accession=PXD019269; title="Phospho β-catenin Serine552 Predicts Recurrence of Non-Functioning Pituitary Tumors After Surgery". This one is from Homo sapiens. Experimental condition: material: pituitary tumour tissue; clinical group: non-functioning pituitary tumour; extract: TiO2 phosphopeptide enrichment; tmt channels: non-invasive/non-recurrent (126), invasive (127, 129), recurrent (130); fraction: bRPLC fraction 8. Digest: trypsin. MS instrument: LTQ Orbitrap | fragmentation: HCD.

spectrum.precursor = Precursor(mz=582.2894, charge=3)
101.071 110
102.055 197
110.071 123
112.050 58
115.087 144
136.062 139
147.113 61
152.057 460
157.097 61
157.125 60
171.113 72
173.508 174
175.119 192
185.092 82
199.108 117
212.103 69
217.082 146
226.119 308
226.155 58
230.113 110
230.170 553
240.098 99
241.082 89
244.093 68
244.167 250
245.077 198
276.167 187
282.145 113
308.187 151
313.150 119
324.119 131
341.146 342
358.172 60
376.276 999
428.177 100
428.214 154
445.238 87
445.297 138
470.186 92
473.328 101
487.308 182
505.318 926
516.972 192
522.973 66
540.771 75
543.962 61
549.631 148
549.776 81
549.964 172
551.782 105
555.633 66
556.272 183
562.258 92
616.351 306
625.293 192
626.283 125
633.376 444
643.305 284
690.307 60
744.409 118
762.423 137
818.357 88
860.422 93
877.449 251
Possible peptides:
1. PTTQQSPQDEQEK(tmt) - almost certain, 99%
Modifications: a TMT 6/10/11-plex tag on K13
Theoretical neutral mass: 1743.8478 Da
Precursor error: -0.8 ppm
Share of listed intensity explained: 67%
Bonds covered: 9 of 12
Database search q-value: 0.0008
Species: Homo sapiens
Observed mass: 1743.846 Da
Order not shown by the fragments: P1-T2, T3-Q4, P7-Q8
Peak labels: 101.071 (immonium Q) | 102.055 (immonium E) | 157.097 (int. SP-CO) | 171.113 (a2) | 185.092 (int. SP) | 199.108 (b2) | 212.103 (int. TQ-H2O) | 217.082 (int. DE-CO) | 226.119 (int. PQ) | 230.113 (int. TQ) | 230.170 (tag ion) | 244.093 (int. QD) | 245.077 (int. DE) | 282.145 (b3-H2O) | 308.187 (y3-H2O^2) | 313.150 (int. QSP) | 341.146 (int. PQD) | 358.172 (int. TQQ) | 376.276 (y1) | 428.177 (int. SPQD) | 428.214 (b4) | 470.186 (int. PQDE) | 487.308 (y2-H2O) | 505.318 (y2) | 551.782 (y7^2) | 556.272 (b5) | 616.351 (y3-NH3) | 625.293 (b6-H2O) | 626.283 (b6-NH3) | 633.376 (y3) | 643.305 (b6) | 744.409 (y4-H2O) | 762.423 (y4) | 860.422 (y5-NH3) | 877.449 (y5)